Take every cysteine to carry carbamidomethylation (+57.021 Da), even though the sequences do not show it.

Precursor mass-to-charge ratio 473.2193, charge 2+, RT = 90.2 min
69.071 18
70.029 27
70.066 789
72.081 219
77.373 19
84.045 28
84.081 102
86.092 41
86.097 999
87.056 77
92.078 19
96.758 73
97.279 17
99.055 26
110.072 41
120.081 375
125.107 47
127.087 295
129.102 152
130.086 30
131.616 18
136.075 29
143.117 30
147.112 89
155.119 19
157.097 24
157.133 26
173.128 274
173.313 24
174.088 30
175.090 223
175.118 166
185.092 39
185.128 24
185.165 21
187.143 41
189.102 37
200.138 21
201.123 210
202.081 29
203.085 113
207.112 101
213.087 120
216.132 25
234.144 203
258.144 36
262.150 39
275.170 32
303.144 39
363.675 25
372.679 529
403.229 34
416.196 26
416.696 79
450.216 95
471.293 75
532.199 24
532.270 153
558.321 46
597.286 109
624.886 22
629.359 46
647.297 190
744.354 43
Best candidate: GGSFFTDSK
Confidence: high, 99%
Theoretical neutral mass: 944.4240 Da
Backbone bonds with an ion: 6 of 8
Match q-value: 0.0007
Source protein: MAM domain-containing protein (TRIADDRAFT_59475, B3S5U1)
Precursor neutral mass: 944.424 Da
Residues whose order the peaks leave open: T6-D7
Fragment matches: K-NH3 immonium 84.081, a_2 87.056, F immonium 120.081, y_1-H2O 129.102, y_1-NH3 130.086, y_1 147.112, a_3 174.088, b_3 202.081, y_2-H2O 216.132, y_2 234.144, y_6-H2O++ 363.675, y_6++ 372.679, y_7++ 416.196, y_4 450.216, y_5 597.286, y_6 744.354

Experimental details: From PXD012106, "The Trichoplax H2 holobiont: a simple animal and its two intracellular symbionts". Species: Trichoplax sp. H2. Experimental condition: material: whole animals. Enzyme used for proteolysis: trypsin. Fragment spectra were generated by HCD and measured on Q Exactive.